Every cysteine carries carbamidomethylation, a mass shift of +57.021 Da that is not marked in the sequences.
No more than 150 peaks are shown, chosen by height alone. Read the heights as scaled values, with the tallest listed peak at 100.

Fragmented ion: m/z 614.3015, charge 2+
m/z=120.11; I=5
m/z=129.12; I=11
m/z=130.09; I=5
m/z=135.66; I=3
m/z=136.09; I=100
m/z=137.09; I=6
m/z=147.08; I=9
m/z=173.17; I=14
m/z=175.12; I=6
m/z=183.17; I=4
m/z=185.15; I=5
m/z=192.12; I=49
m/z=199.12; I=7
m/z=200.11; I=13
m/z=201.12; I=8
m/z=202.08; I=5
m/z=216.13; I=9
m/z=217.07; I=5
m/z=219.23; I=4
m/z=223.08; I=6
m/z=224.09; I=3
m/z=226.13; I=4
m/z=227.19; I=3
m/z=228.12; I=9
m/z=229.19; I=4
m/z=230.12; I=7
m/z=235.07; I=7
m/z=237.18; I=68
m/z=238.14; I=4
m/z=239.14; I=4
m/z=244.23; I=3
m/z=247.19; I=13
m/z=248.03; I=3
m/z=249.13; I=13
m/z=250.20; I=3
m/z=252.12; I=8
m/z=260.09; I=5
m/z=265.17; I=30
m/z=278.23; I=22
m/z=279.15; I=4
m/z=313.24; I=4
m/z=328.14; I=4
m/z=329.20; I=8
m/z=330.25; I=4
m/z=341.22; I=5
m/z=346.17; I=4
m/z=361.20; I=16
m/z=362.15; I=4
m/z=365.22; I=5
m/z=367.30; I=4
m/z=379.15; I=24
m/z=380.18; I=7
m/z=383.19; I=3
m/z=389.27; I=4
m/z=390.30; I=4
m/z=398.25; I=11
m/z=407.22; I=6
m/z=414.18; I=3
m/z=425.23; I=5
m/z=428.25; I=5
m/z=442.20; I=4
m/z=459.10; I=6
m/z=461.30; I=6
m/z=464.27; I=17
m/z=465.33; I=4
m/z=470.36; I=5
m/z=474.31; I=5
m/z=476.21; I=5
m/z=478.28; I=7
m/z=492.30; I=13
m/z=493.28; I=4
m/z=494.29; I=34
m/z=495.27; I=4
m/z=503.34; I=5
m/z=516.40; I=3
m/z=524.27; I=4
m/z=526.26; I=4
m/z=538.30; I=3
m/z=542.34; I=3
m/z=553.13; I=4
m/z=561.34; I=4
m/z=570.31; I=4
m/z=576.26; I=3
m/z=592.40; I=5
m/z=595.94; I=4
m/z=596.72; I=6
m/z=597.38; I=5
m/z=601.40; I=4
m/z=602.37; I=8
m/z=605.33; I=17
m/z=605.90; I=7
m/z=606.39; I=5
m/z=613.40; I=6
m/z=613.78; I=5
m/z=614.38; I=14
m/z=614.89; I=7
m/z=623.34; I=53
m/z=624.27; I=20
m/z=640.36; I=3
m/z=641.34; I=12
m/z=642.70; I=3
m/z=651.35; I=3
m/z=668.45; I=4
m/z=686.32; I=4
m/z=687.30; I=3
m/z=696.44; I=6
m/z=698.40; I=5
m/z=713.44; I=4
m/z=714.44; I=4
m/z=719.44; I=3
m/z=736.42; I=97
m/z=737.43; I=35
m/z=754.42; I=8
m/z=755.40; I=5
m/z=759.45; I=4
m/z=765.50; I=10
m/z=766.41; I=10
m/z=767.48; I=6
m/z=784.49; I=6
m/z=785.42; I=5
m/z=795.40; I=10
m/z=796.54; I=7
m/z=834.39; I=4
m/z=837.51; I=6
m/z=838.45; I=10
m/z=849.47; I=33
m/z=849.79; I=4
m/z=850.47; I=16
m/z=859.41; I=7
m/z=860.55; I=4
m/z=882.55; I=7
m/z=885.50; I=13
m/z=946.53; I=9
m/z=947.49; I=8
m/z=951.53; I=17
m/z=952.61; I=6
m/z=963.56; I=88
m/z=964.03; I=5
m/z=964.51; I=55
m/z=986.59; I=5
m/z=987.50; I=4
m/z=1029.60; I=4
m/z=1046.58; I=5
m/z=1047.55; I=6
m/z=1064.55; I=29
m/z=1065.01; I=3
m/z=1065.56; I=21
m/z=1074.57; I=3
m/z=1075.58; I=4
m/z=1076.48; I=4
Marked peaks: y_1 +K at 147.08, y_2 +M at 278.23, y_3 +E at 407.22, y_4 +S at 494.29, y_5 +E at 623.34, y_6 +I at 736.42, y_7 +L at 849.47, y_8 +N at 963.56, y_9 +T at 1064.55, b_2 +YT at 265.17, b_3 +N at 379.15, b_4 +L at 492.30, y_1-H2O at 129.12, y_3-H2O at 389.27, y_8-NH3 at 946.53, y_9-H2O at 1046.58, y_9-NH3 at 1047.55, b_2-H2O at 247.19, b_3-H2O at 361.20, b_4-H2O at 474.31, a_2 at 237.18, a_4 at 464.27, b_3+i at 380.18, b_4+i at 493.28, y_4+i at 495.27, y_5+i at 624.27, y_6+i at 737.43
Rank 1: YTNLIESEMK
Match probability: 0.99
PTMs: none
Calculated mass: 1226.5853 Da
Mass error: +2.6 ppm
Matched intensity: 42%
Organism: Nitrosopumilus maritimus
Neutral mass: 1226.588 Da
Order taken from the database: none

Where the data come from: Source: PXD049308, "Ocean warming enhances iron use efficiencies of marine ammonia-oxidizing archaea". The sample originates from Nitrosopumilus maritimus SCM1. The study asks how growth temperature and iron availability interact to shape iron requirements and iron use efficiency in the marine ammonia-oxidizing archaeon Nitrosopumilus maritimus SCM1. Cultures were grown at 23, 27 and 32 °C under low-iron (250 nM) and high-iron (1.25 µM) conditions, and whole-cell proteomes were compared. Proteolysis was carried out with trypsin. Mass spectrometer used: Orbitrap Fusion. Fragment tolerance: 0.5 m/z.